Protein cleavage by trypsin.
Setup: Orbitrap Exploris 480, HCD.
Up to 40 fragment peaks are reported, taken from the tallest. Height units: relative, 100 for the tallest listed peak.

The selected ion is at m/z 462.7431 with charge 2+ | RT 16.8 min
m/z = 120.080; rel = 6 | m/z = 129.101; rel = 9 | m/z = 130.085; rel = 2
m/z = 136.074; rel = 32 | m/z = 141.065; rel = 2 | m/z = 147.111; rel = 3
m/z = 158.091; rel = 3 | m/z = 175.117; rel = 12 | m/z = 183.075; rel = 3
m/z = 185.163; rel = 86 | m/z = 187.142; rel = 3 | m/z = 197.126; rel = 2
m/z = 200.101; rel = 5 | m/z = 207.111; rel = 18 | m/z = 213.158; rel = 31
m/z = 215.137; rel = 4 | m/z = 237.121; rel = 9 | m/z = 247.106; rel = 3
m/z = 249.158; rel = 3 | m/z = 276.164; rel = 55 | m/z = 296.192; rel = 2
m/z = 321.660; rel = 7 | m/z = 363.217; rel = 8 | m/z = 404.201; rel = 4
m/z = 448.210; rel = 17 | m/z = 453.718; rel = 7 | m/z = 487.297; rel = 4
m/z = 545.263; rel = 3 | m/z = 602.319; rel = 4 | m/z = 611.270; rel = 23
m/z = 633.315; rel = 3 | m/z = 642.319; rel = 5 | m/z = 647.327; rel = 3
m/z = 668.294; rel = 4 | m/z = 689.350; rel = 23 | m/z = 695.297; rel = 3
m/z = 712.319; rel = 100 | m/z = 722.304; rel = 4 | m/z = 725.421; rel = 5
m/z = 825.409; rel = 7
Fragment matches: 712.319 = y6, 185.163 = a2, 276.164 = y2, 136.074 = Y immonium, 213.158 = b2, 611.270 = y5, 448.210 = y4, 175.117 = y1, 825.409 = y7, 404.201 = y7-H2O++, 215.137 = internal IT, 158.091 = y1-NH3, 187.142 = internal IT-CO, 695.297 = y6-NH3, 197.126 = internal IT-H2O, 296.192 = b3-H2O
Assignment: VITYGDTR
Confidence: 0.99
PTMs: none
Chemical formula: C40H65N11O14
Bonds covered: 6 of 7
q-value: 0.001